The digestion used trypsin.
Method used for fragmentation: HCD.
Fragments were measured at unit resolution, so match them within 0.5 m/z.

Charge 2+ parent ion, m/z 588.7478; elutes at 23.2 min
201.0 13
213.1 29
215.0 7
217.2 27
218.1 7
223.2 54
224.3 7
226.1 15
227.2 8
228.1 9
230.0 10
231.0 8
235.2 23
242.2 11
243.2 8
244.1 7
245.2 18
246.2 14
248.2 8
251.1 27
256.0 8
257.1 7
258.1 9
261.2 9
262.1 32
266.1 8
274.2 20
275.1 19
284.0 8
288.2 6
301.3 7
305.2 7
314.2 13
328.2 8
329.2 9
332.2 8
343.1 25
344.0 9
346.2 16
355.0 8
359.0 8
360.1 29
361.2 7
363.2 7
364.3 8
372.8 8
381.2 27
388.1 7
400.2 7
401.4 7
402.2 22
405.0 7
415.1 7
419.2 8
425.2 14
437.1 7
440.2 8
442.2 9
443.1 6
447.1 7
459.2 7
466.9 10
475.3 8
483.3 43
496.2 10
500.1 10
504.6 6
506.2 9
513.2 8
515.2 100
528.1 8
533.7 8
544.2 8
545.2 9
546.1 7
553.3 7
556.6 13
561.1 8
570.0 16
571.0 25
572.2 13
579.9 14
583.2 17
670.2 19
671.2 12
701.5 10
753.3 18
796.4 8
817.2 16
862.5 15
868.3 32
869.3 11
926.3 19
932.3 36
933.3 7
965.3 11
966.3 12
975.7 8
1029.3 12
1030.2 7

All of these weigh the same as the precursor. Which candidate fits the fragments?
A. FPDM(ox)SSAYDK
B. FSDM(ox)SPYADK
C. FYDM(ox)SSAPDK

A fits best. b and y ions matched: 12 for A, 6 for B and 5 for C.

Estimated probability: 0.99
Peak assignments: 217.2: a2 | 262.1: y2 | 360.1: b3 | 361.2: b3 isotope | 425.2: y3 | 496.2: y4 | 515.2: y9 2+ | 579.9: precursor-H2O 2+ | 583.2: y5 | 670.2: y6 | 817.2: y7 | 932.3: y8 | 933.3: y8 isotope | 1029.3: y9